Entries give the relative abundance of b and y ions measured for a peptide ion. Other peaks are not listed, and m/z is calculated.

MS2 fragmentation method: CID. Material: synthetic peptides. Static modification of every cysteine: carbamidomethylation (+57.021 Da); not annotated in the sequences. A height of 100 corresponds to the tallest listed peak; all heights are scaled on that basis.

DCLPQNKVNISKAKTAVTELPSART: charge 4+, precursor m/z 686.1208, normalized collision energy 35
pk 266.148 7 "y5 2+"
pk 276.065 5 "b2"
pk 276.167 5 "y2"
pk 322.690 2 "y6 2+"
pk 347.204 1 "y3"
pk 389.149 4 "b3"
pk 425.242 1 "y12 3+"
pk 434.236 6 "y4"
pk 437.735 1 "y8 2+"
pk 448.921 1 "y13 3+"
pk 478.237 2 "b8 2+"
pk 486.202 1 "b4"
pk 487.269 1 "y9 2+"
pk 490.257 2 "b13 3+"
pk 491.619 1 "y14 3+"
pk 520.630 1 "y15 3+"
pk 531.289 100 "y5"
pk 535.258 5 "b9 2+"
pk 558.325 1 "y16 3+"
pk 566.638 29 "b15 3+"
pk 573.312 1 "y11 2+"
pk 590.317 2 "b16 3+"
pk 591.800 7 "b10 2+"
pk 596.339 1 "y17 3+"
pk 614.260 10 "b5"
pk 623.340 3 "b17 3+"
pk 629.362 5 "y18 3+"
pk 635.316 4 "b11 2+"
pk 637.359 2 "y12 2+"
pk 644.373 12 "y6"
pk 672.878 7 "y13 2+"
pk 699.364 1 "b12 2+"
pk 700.037 2 "b19 3+"
pk 728.303 19 "b6"
pk 734.882 2 "b13 2+"
pk 736.925 4 "y14 2+"
pk 737.732 29 "b20 3+"
pk 752.760 1 "y21 3+"
pk 773.415 52 "y7"
pk 780.441 9 "y15 2+"
pk 785.111 32 "y22 3+"
pk 798.930 5 "b14 2+"
pk 799.093 5 "b22 3+"
pk 822.806 9 "y23 3+"
pk 849.454 3 "b15 2+"
pk 856.398 3 "b7"
pk 874.463 11 "y8"
pk 874.806 11 "b24 3+"
pk 884.972 5 "b16 2+"
pk 894.005 3 "y17 2+"
pk 934.507 9 "b17 2+"
pk 943.539 2 "y18 2+"
pk 955.467 7 "b8"
pk 973.531 1 "y9"
pk 985.030 3 "b18 2+"
pk 1044.568 1 "y10"
pk 1049.552 12 "b19 2+"
pk 1064.608 1 "y20 2+"
pk 1069.510 3 "b9"
pk 1106.094 16 "b20 2+"
pk 1128.637 1 "y21 2+"
pk 1145.616 1 "y11"
pk 1154.620 1 "b21 2+"
pk 1182.594 2 "b10"
pk 1269.626 1 "b11"
pk 1344.748 1 "y13"
pk 1397.721 1 "b12"
pk 1787.002 1 "y17"

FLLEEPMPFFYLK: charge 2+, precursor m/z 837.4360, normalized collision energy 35
pk 260.197 1 "y2"
pk 261.160 3 "b2"
pk 374.244 4 "b3"
pk 407.729 1 "y6 2+"
pk 423.260 4 "y3"
pk 473.249 1 "y7 2+"
pk 503.286 6 "b4"
pk 521.775 1 "y8 2+"
pk 570.329 2 "y4"
pk 586.296 2 "y9 2+"
pk 632.329 21 "b5"
pk 650.818 1 "y10 2+"
pk 707.360 12 "y11 2+"
pk 717.397 1 "y5"
pk 729.382 1 "b6"
pk 763.902 1 "y12 2+"
pk 814.450 13 "y6"
pk 860.422 5 "b7"
pk 945.490 2 "y7"
pk 957.475 1 "b8"
pk 1042.543 100 "y8"
pk 1104.543 2 "b9"
pk 1171.586 27 "y9"
pk 1251.612 5 "b10"
pk 1300.628 17 "y10"
pk 1413.712 9 "y11"
pk 1414.675 4 "b11"
pk 1527.759 3 "b12"

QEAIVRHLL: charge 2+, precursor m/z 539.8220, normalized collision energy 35
pk 245.186 2 "y2"
pk 258.108 4 "b2"
pk 269.677 1 "y4 2+"
pk 319.211 1 "y5 2+"
pk 329.146 4 "b3"
pk 375.753 1 "y6 2+"
pk 382.245 2 "y3"
pk 411.271 3 "y7 2+"
pk 417.733 5 "b7 2+"
pk 442.230 2 "b4"
pk 474.275 100 "b8 2+"
pk 475.793 1 "y8 2+"
pk 637.414 10 "y5"
pk 697.399 2 "b6"
pk 750.498 3 "y6"
pk 821.536 8 "y7"
pk 834.458 3 "b7"
pk 947.542 2 "b8"
pk 950.578 1 "y8"

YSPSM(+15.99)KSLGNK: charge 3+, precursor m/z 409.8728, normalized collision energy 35
pk 131.081 1 "y2 2+"
pk 147.113 1 "y1"
pk 216.134 1 "y4 2+"
pk 251.103 15 "b2"
pk 259.650 1 "y5 2+"
pk 261.156 1 "y2"
pk 318.177 1 "y3"
pk 323.698 1 "y6 2+"
pk 348.155 1 "b3"
pk 355.663 1 "b6 2+"
pk 397.215 1 "y7 2+"
pk 431.261 1 "y4"
pk 435.187 1 "b4"
pk 440.731 1 "y8 2+"
pk 455.721 1 "b8 2+"
pk 484.231 1 "b9 2+"
pk 489.258 100 "y9 2+"
pk 518.293 1 "y5"
pk 532.774 6 "y10 2+"
pk 541.253 1 "b10 2+"
pk 582.223 1 "b5"
pk 646.388 1 "y6"
pk 710.318 1 "b6"
pk 793.424 1 "y7"
pk 797.350 1 "b7"
pk 880.456 1 "y8"

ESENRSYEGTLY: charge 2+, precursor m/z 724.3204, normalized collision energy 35
pk 217.082 1 "b2"
pk 295.165 24 "y2"
pk 346.124 1 "b3"
pk 352.154 1 "b6 2+"
pk 396.213 2 "y3"
pk 453.234 7 "y4"
pk 460.167 1 "b4"
pk 494.740 2 "y8 2+"
pk 498.207 2 "b8 2+"
pk 526.718 3 "b9 2+"
pk 551.762 5 "y9 2+"
pk 577.241 39 "b10 2+"
pk 582.277 12 "y5"
pk 616.269 52 "b5"
pk 616.283 52 "y10 2+"
pk 633.784 100 "b11 2+"
pk 659.799 1 "y11 2+"
pk 703.301 5 "b6"
pk 745.340 3 "y6"
pk 832.372 3 "y7"
pk 866.364 24 "b7"
pk 988.473 2 "y8"
pk 995.406 32 "b8"
pk 1052.428 7 "b9"
pk 1102.516 3 "y9"
pk 1153.476 44 "b10"
pk 1231.559 1 "y10"
pk 1266.560 7 "b11"

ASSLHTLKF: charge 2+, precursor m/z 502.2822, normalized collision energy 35
pk 159.076 6 "b2"
pk 166.086 23 "y1"
pk 246.108 3 "b3"
pk 294.181 35 "y2"
pk 299.153 1 "b6 2+"
pk 323.190 11 "y5 2+"
pk 355.695 5 "b7 2+"
pk 359.193 4 "b4"
pk 379.732 10 "y6 2+"
pk 407.265 13 "y3"
pk 419.743 100 "b8 2+"
pk 423.248 50 "y7 2+"
pk 466.764 37 "y8 2+"
pk 496.251 6 "b5"
pk 508.313 15 "y4"
pk 597.299 16 "b6"
pk 645.372 51 "y5"
pk 710.383 94 "b7"
pk 758.456 15 "y6"
pk 838.478 29 "b8"
pk 845.488 24 "y7"
pk 932.520 2 "y8"

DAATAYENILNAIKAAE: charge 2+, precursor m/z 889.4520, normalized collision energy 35
pk 258.108 1 "b3"
pk 290.135 3 "y3"
pk 359.156 1 "b4"
pk 415.243 1 "y8 2+"
pk 418.230 35 "y4"
pk 430.193 2 "b5"
pk 531.314 5 "y5"
pk 593.257 2 "b6"
pk 593.327 2 "y11 2+"
pk 602.351 5 "y6"
pk 674.859 1 "y12 2+"
pk 710.378 1 "y13 2+"
pk 716.394 20 "y7"
pk 722.299 5 "b7"
pk 744.888 7 "b14 2+"
pk 760.901 1 "y14 2+"
pk 780.407 100 "b15 2+"
pk 796.420 1 "y15 2+"
pk 815.925 55 "b16 2+"
pk 829.478 9 "y8"
pk 836.342 1 "b8"
pk 942.562 2 "y9"
pk 949.426 9 "b9"
pk 1056.605 5 "y10"
pk 1062.510 16 "b10"
pk 1176.553 5 "b11"
pk 1185.647 5 "y11"
pk 1247.590 11 "b12"
pk 1348.711 6 "y12"
pk 1360.674 63 "b13"
pk 1419.748 2 "y13"
pk 1488.769 9 "b14"
pk 1520.796 1 "y14"
pk 1559.806 4 "b15"
pk 1630.844 1 "b16"

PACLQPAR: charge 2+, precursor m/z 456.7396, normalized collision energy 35
pk 169.097 20 "b2"
pk 175.119 8 "y1"
pk 236.137 1 "y4 2+"
pk 246.156 5 "y2"
pk 292.679 1 "y5 2+"
pk 329.128 43 "b3"
pk 343.209 88 "y3"
pk 372.695 19 "y6 2+"
pk 408.213 4 "y7 2+"
pk 442.212 25 "b4"
pk 471.267 46 "y4"
pk 570.270 38 "b5"
pk 584.352 60 "y5"
pk 667.323 1 "b6"
pk 738.360 6 "b7"
pk 744.382 100 "y6"
pk 815.419 28 "y7"

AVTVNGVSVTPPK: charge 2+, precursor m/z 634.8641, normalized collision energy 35
pk 244.166 7 "y2"
pk 272.160 6 "b3"
pk 314.687 1 "y6 2+"
pk 341.218 100 "y3"
pk 364.221 1 "y7 2+"
pk 371.229 5 "b4"
pk 442.266 36 "y4"
pk 449.753 3 "y9 2+"
pk 485.272 6 "b5"
pk 499.287 1 "y10 2+"
pk 541.334 14 "y5"
pk 542.293 3 "b6"
pk 549.811 44 "y11 2+"
pk 628.366 15 "y6"
pk 641.362 2 "b7"
pk 727.435 7 "y7"
pk 728.394 4 "b8"
pk 784.456 26 "y8"
pk 827.462 9 "b9"
pk 898.499 56 "y9"
pk 928.510 55 "b10"
pk 997.568 12 "y10"
pk 1025.563 1 "b11"
pk 1098.615 19 "y11"
pk 1122.615 1 "b12"
pk 1197.684 1 "y12"

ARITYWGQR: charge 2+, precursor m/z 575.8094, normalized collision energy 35
pk 175.119 14 "y1"
pk 228.146 20 "b2"
pk 303.174 3 "b5 2+"
pk 303.178 3 "y2"
pk 341.230 5 "b3"
pk 355.174 2 "y5 2+"
pk 360.199 24 "y3"
pk 396.214 2 "b6 2+"
pk 405.698 1 "y6 2+"
pk 424.724 6 "b7 2+"
pk 442.277 11 "b4"
pk 462.240 1 "y7 2+"
pk 488.754 2 "b8 2+"
pk 540.291 11 "y8 2+"
pk 546.278 55 "y4"
pk 605.341 29 "b5"
pk 709.342 49 "y5"
pk 791.420 56 "b6"
pk 810.389 83 "y6"
pk 848.441 30 "b7"
pk 923.473 100 "y7"
pk 976.500 56 "b8"

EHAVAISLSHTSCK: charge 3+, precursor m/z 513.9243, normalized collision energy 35
pk 147.113 1 "y1"
pk 154.075 1 "y2 2+"
pk 219.111 1 "b4 2+"
pk 254.629 1 "b5 2+"
pk 267.109 2 "b2"
pk 307.143 1 "y2"
pk 311.171 1 "b6 2+"
pk 316.645 1 "y5 2+"
pk 338.146 2 "b3"
pk 360.161 2 "y6 2+"
pk 394.175 1 "y3"
pk 411.229 1 "b8 2+"
pk 416.703 1 "y7 2+"
pk 437.214 1 "b4"
pk 460.219 4 "y8 2+"
pk 495.223 4 "y4"
pk 508.251 100 "b5"
pk 516.761 2 "y9 2+"
pk 523.275 1 "b10 2+"
pk 552.279 12 "y10 2+"
pk 573.799 1 "b11 2+"
pk 601.814 11 "y11 2+"
pk 617.315 1 "b12 2+"
pk 621.336 1 "b6"
pk 632.282 2 "y5"
pk 637.332 30 "y12 2+"
pk 697.330 1 "b13 2+"
pk 705.862 1 "y13 2+"
pk 708.367 1 "b7"
pk 719.314 3 "y6"
pk 821.452 1 "b8"
pk 832.398 1 "y7"
pk 908.484 1 "b9"
pk 919.430 1 "y8"
pk 1032.514 1 "y9"
pk 1103.551 1 "y10"